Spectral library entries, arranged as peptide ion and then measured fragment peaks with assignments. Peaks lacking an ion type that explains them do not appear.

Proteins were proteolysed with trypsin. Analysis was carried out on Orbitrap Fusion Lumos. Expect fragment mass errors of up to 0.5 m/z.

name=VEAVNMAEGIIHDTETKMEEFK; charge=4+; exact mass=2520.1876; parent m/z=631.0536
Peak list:
110.10,0.08 immonium H
129.14,0.14 y1-H2O
147.12,0.08 y1
201.14,1.00 a2
229.13,0.53 b2
294.25,0.27 y2
300.16,0.33 b3
399.25,0.14 b4
521.21,0.37 y8^2
552.19,0.10 y4
683.23,0.16 y5
754.54,0.13 y12^2
811.38,0.10 y6
839.73,0.35 y14^2
939.67,0.22 y16^2
END
Match probability: 99%